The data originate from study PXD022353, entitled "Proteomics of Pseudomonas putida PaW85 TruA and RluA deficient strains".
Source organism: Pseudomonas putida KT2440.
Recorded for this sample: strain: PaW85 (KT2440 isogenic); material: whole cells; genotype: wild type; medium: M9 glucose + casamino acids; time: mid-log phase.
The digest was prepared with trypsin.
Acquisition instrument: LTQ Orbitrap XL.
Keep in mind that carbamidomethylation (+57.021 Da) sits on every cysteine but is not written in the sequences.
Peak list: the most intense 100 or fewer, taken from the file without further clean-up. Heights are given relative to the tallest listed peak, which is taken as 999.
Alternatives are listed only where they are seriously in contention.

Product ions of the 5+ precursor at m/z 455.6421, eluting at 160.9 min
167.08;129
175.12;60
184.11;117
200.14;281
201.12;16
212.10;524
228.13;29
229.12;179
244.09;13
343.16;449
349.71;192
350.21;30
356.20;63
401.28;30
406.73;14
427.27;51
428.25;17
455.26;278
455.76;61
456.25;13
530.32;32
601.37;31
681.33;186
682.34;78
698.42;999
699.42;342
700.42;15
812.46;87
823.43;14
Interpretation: (-17.03)-QALEQWLREIPDNPAELLR 0.90
Mods: cyclisation to pyroglutamate on the N-terminus | Formula: C102H160N28O31 | Precursor mass error: -2.8 ppm | Explained intensity: 57% | Bond coverage: 6 of 18 | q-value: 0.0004 | Organism: Pseudomonas putida | Stretches of unproven order: Q1-D12
What each peak is: 175.12 is y1; 184.11 is internal-NP-CO; 212.10 is internal-NP; 349.71 is y6²⁺; 350.21 is y6²⁺ M+1; 401.28 is y3; 406.73 is y7²⁺; 530.32 is y4; 601.37 is y5; 698.42 is y6; 699.42 is y6 M+1; 700.42 is y6 M+2; 812.46 is y7